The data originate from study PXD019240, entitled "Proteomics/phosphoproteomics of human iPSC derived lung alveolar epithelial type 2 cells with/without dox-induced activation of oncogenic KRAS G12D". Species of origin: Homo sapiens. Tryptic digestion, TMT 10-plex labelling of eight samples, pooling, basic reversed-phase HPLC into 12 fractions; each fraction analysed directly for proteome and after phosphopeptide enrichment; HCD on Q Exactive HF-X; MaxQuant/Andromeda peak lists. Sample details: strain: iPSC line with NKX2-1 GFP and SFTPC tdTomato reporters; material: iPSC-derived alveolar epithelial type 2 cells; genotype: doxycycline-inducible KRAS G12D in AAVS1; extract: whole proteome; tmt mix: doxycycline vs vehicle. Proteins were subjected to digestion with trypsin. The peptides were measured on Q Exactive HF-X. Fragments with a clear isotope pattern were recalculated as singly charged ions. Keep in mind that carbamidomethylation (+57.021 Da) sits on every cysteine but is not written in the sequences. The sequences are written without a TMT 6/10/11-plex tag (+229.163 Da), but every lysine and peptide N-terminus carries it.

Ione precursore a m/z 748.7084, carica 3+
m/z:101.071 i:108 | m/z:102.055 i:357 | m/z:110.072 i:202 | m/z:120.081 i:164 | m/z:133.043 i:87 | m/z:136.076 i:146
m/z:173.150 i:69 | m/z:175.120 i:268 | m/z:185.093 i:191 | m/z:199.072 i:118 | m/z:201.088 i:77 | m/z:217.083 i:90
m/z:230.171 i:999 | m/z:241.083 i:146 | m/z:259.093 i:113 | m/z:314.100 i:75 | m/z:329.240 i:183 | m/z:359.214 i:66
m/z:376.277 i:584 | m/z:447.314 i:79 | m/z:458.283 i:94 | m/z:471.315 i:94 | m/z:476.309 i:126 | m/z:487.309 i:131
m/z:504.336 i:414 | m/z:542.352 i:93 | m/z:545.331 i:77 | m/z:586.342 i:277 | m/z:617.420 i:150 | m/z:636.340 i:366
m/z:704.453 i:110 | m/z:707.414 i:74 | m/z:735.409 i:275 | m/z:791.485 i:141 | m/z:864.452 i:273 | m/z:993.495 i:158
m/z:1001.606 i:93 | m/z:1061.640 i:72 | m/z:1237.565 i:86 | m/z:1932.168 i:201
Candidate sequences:
#1 VFCVEEEDSESSLQK - secure
Elemental formula: C90[13C]8H156N20[15N]2O35S
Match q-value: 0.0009
From protein: Ribosomal RNA processing protein 1 homolog B (RRP1B, Q14684)
Residues: 384-398
Measured neutral mass: 2243.103 Da
Fragment ions:
mz,ion
101.071,Q immonium
102.055,E immonium
120.081,F immonium
133.043,C(cam) immonium
199.072,int SE-H2O
217.083,int SE
230.171,tag ion
241.083,int EE-H2O
259.093,int EE
329.240,b1
376.277,y1
476.309,b2
487.309,y2-NH3
504.336,y2
617.420,y3
636.340,b3
704.453,y4
707.414,a4
735.409,b4
791.485,y5
864.452,b5
993.495,b6
1237.565,b8